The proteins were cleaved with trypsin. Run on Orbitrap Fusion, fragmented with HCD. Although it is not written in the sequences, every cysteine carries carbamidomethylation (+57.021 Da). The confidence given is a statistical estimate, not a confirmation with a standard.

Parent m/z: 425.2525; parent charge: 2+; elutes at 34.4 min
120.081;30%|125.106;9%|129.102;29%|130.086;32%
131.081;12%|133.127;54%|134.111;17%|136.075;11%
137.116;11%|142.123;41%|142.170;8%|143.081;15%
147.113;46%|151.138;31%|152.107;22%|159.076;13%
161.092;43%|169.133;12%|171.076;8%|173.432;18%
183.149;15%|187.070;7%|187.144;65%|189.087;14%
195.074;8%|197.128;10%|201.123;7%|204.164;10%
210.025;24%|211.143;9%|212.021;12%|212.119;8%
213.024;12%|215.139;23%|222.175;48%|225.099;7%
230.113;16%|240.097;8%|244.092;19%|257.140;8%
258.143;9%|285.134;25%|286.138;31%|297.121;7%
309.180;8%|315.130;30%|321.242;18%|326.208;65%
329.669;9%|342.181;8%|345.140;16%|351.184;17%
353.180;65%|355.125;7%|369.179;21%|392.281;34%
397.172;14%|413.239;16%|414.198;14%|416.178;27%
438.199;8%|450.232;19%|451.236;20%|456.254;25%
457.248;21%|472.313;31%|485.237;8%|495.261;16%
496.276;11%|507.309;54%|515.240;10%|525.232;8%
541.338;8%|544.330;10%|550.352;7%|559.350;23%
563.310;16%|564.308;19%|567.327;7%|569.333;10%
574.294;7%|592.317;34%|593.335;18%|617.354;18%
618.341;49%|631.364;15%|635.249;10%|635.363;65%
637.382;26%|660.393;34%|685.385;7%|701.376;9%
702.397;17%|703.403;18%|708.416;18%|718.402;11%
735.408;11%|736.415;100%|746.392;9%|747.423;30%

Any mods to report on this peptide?
Yes (a SILAC label on K8).

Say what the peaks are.
151.14 [y1] | 222.18 [y2] | 321.24 [y3] | 392.28 [y4] | 507.31 [y5] | 635.36 [y6] | 736.42 [y7] | 215.14 [b2] | 133.13 [y1-H2O] | 134.11 [y1-NH3] | 204.16 [y2-H2O] | 617.35 [y6-H2O] | 618.34 [y6-NH3] | 309.18 [y6-H2O 2+] | 718.40 [y7-H2O] | 197.13 [b2-H2O] | 187.14 [a2] | 286.14 [internal DAV] | 315.13 [internal QDA] | 345.14 [internal TQD] | 414.20 [internal QDAV] | 416.18 [internal TQDA]

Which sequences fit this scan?
LTQDAVAK(+4)
Reliability: 0.99

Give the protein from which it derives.
RNA transcription, translation and transport factor protein (RTRAF, Q9Y224), residues 164 to 171.